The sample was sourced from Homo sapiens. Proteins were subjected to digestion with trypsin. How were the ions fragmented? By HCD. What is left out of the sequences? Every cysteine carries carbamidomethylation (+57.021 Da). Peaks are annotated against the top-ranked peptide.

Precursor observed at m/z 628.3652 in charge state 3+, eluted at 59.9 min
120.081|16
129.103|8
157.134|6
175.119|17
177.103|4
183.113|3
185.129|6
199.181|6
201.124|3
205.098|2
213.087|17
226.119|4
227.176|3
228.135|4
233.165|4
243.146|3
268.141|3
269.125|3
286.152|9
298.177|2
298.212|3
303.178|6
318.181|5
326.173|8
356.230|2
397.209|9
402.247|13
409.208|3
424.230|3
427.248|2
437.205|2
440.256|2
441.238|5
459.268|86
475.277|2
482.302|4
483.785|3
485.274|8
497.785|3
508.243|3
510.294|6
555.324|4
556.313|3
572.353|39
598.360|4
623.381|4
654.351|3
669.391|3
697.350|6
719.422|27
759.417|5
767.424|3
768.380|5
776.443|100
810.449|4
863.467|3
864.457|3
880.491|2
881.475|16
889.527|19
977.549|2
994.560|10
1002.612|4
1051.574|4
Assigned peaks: 175.12 [y1 +R], 303.18 [y2 +Q], 402.25 [y3 +V], 459.27 [y4 +G], 572.35 [y5 +L], 719.42 [y6 +F], 776.44 [y7 +G], 889.53 [y8 +L], 1002.61 [y9 +L], 228.14 [b2 +LN], 356.23 [b3 +K], 485.27 [b4 +Q[Deamidated]], 697.35 [b6 +PD], 881.48 [b8 +IA], 441.24 [b8^2], 994.56 [b9 +L], 497.79 [b9^2], 286.15 [y2-NH3], 555.32 [y5-NH3], 759.42 [y7-NH3], 397.21 [b7-NH3^2], 863.47 [b8-H2O], 864.46 [b8-NH3], 157.13 [int(IA-CO)], 177.10 [int(GF-CO)], 185.13 [int(IA)], 199.18 [int(LL-CO)], 205.10 [int(GF)], 213.09 [int(PD)], 227.18 [int(LL)], 243.15 [int(NK)], 298.21 [int(IAL)], 318.18 [int(LGF)], 326.17 [int(PDI)], 510.29 [int(PDIAL)], 623.38 [int(PDIALL)], 120.08 [imm. F]
Ranked matches: {"LNKQ[Deamidated]PDIALLGFLGVQR": "95%"}
Molecular formula: C86H143N23O24
Precursor mass error: +3.3 ppm
Measured neutral mass: 1882.074 Da
Residues whose order the peaks leave open: L1-N2, P5-D6, I7-A8